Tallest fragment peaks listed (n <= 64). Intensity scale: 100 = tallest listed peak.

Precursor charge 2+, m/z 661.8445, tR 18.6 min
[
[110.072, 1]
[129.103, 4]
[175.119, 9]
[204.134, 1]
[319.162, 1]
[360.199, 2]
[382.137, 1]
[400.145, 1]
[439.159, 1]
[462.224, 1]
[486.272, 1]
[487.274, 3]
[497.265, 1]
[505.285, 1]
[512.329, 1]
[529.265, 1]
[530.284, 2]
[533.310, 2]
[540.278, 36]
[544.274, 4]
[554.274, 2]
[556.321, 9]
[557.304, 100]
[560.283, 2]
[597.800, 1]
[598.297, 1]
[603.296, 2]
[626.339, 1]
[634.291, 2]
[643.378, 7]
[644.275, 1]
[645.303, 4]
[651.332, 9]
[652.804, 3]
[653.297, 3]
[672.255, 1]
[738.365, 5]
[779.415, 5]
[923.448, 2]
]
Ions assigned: 129.103 -> y1-H2O+ | 204.134 -> y2+ | 319.162 -> y3+ | 544.274 -> y5+ | 554.274 -> b4+ | 560.283 -> b9++ | 634.291 -> b5-NH3+ | 651.332 -> b5+ | 779.415 -> b6+
Best hit: RPE(+57.02)NPKPQDGK, 25%; (+57.02)-RPENPKPQDGK, 5%; anything else, 70%
The site of the modification is ambiguous.

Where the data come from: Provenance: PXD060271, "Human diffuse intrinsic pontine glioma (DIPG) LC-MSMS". Biological source: Homo sapiens. The study examines how H3.3K27M oncohistones drive CREB5/ID1 expression to sustain stem-like states in diffuse intrinsic pontine glioma (DIPG) cells, and how CREB5 works with the chromatin remodeler BRG1. This dataset is an anti-Flag immunoprecipitation mass spectrometry experiment in DIPG cells, comparing a Flag-tagged bait with an empty vector control. Conditions of this sample: material: cells; extract: anti-Flag immunoprecipitation. Proteins were digested with trypsin. MS2 spectra: HCD, acquired on Q Exactive HF.